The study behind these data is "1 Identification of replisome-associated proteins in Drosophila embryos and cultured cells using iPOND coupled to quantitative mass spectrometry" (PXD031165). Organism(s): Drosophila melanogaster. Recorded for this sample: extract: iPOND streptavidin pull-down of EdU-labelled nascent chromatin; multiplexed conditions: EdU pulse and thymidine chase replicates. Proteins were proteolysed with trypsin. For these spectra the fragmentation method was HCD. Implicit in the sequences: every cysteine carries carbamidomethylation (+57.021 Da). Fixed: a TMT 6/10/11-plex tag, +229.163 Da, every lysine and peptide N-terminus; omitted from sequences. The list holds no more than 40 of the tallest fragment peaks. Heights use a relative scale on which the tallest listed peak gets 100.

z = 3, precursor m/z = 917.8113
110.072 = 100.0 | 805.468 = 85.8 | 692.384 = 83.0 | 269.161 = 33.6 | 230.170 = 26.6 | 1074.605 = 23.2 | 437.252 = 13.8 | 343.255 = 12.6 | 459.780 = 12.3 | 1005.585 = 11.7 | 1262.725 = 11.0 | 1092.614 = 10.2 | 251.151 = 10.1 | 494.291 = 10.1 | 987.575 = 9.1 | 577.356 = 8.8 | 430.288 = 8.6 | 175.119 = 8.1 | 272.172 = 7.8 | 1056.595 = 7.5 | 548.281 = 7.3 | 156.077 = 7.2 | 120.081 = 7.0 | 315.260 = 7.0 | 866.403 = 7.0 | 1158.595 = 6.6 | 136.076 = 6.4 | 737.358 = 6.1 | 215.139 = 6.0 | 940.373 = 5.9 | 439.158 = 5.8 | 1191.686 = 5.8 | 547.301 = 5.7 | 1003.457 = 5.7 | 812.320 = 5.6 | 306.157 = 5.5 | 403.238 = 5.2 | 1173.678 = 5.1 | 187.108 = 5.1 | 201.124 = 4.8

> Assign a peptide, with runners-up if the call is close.
ISFDLLSSVALTGTNHEGDQPAHL (99%)

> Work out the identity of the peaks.
110.072 is imm. H | 120.081 is imm. F | 187.108 is int(SV) | 201.124 is int(LS) | 215.139 is int(LT) | 230.170 is cleaved tag | 251.151 is y2-H2O | 269.161 is y2 | 306.157 is int(PAH) | 315.260 is a1 | 343.255 is b1 | 430.288 is b2 | 437.252 is y4 | 439.158 is int(HEGD) | 548.281 is y5-NH3 | 577.356 is b3 | 692.384 is b4 | 737.358 is y7 | 805.468 is b5 | 866.403 is y8 | 987.575 is b7-H2O | 1003.457 is y9 | 1005.585 is b7 | 1074.605 is b8-H2O | 1092.614 is b8 | 1173.678 is b9-H2O | 1191.686 is b9 | 1262.725 is b10